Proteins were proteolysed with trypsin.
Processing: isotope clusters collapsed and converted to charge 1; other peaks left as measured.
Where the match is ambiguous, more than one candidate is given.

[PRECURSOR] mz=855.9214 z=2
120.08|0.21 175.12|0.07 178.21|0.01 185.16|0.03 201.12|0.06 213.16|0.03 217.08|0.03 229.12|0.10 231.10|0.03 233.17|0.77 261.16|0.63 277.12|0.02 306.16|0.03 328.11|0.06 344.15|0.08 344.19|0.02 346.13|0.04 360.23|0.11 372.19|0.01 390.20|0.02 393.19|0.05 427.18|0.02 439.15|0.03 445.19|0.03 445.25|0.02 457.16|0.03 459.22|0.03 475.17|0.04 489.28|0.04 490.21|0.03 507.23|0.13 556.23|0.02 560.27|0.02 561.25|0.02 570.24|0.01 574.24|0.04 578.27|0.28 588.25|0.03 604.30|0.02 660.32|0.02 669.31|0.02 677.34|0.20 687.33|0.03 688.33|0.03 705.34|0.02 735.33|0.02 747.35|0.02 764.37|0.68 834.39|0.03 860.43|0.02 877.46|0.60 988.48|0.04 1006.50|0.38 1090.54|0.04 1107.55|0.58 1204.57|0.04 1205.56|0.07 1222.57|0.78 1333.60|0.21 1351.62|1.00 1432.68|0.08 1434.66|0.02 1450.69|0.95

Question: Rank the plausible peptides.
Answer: FIVEDTELSVANSMR
Conf.: 0.99
Next best: none close

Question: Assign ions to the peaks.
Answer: 120.08 (immonium F) | 175.12 (y1) | 185.16 (internal IV-CO) | 201.12 (internal LS) | 213.16 (internal IV) | 217.08 (internal DT) | 229.12 (internal VE) | 231.10 (internal TE) | 233.17 (a2) | 261.16 (b2) | 306.16 (y2) | 328.11 (internal EDT-H2O) | 344.15 (internal VED) | 346.13 (internal EDT) | 360.23 (b3) | 372.19 (internal SVAN) | 393.19 (y3) | 445.19 (internal VEDT) | 489.28 (b4) | 490.21 (y4-NH3) | 507.23 (y4) | 561.25 (y5-NH3) | 578.27 (y5) | 604.30 (b5) | 660.32 (y6-NH3) | 677.34 (y6) | 687.33 (b6-H2O) | 705.34 (b6) | 747.35 (y7-NH3) | 764.37 (y7) | 834.39 (b7) | 860.43 (y8-NH3) | 877.46 (y8) | 988.48 (y9-H2O) | 1006.50 (y9) | 1107.55 (y10) | 1204.57 (y11-H2O) | 1205.56 (y11-NH3) | 1222.57 (y11) | 1333.60 (y12-H2O) | 1351.62 (y12) | 1432.68 (y13-H2O) | 1450.69 (y13)

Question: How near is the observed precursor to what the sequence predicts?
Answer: The error is -0.7 ppm, given a calculated m/z of 855.9220.

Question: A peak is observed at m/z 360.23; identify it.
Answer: You are looking at b3 at m/z 360.23, which corresponds to the first 3 residues (FIV), charge 1+.

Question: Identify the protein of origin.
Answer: DNA-directed RNA polymerase II subunit RPB3 (LOC113504974, A0A7E5WR91, Trichoplusia ni), residues 21 to 35.